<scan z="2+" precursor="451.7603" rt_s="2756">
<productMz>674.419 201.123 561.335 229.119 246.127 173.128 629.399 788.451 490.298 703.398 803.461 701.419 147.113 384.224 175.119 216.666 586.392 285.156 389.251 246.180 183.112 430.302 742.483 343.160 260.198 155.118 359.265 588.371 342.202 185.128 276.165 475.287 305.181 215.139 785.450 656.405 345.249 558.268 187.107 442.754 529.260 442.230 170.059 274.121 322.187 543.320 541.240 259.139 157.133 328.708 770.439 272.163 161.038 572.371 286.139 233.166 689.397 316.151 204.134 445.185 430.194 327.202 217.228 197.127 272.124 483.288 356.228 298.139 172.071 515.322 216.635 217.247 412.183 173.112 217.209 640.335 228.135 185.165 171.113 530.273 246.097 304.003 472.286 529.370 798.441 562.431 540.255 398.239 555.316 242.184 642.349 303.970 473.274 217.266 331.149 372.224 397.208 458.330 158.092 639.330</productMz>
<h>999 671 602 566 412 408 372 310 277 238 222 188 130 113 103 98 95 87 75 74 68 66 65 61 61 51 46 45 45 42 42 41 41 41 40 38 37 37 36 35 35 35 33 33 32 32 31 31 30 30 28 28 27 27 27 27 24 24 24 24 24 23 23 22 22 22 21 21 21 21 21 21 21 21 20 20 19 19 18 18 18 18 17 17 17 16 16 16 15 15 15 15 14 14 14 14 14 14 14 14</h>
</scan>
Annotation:
m/z 147.113: y1
m/z 246.180: y2
m/z 345.249: y3
m/z 458.330: y4
m/z 572.371: y5
m/z 629.399: y6
m/z 742.483: y7
m/z 274.121: b2
m/z 331.149: b3
m/z 445.185: b4
m/z 558.268: b5
m/z 540.255: b5-H2O
m/z 541.240: b5-NH3
m/z 639.330: b6-H2O
m/z 246.127: a2
m/z 530.273: a5
m/z 442.754: precursor-H2O++
Candidate peptides:
* C[+57.0215]LGNIVVK, 0.99
Modified residues: carbamidomethylation on C1
Monoisotopic mass: 901.5055 Da
Intensity explained: 16%
Cleavages seen: 7 of 7
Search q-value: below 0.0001
Organism: Bos taurus
Observed mass: 901.506 Da
Order taken from the database: none
Looks chimeric with: LSDGVAVLK (2+, m/z 451.27): b2 201.123, y2 260.198, b3 316.151, y3 359.265, y4 430.302, y5 529.370, y6 586.392, y7 701.419, y8 788.451

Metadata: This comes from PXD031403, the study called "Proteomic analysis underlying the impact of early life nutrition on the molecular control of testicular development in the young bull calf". Sampled organism(s): Bos taurus. Conditions of this sample: material: testes parenchyma. For digestion, trypsin was used. How were the spectra acquired? On Q Exactive, using HCD.